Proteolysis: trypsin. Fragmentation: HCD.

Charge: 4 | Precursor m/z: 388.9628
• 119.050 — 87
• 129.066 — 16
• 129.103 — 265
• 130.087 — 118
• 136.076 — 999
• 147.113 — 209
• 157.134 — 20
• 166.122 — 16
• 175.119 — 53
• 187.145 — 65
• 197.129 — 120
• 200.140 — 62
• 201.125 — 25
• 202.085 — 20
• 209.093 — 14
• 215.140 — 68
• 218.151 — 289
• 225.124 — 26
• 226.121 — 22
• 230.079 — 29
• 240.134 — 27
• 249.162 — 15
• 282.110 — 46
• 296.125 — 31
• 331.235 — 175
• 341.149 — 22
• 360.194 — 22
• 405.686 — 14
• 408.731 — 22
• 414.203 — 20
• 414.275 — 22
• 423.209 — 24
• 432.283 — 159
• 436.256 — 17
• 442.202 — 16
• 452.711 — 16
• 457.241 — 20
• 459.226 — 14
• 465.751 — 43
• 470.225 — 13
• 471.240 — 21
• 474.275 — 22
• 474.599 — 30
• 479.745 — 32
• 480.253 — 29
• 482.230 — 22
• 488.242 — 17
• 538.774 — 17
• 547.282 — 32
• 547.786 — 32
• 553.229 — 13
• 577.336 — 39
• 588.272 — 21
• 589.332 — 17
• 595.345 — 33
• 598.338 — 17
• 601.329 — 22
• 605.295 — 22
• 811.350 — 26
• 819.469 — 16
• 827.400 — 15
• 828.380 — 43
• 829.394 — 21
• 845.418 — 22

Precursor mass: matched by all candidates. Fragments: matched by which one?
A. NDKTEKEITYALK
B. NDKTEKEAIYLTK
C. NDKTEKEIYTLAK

Answer: C
Matching the b and y ions to the spectrum gives 10 for A, 6 for B and 12 for C.

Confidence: firm
Marked peaks: 136.076 imm. Y | 218.151 y2+ | 129.103 y1-H2O+ | 147.113 y1+ | 331.235 y3+ | 432.283 y4+ | 197.129 TL-H2O internal | 130.087 y1-NH3+ | 215.140 TL internal | 187.145 TL-CO internal | 200.140 y2-H2O+ | 828.380 b7-NH3+ | 577.336 y5-H2O+ | 595.345 y5+ | 479.745 b8++ | 230.079 b2+ | 201.125 y2-NH3+ | 423.209 b7++ | 474.275 y8-H2O++ | 341.149 b3-NH3+ | 845.418 b7+ | 414.275 y4-H2O+ | 471.240 b8-NH3++ | 588.272 b5+ | 414.203 b7-H2O++ | 202.085 a2+ | 598.338 y10++ | 589.332 y10-H2O++ | 442.202 b4-NH3+ | 819.469 y7-H2O+ | 166.122 y3++ | 827.400 b7-H2O+ | 459.226 b4+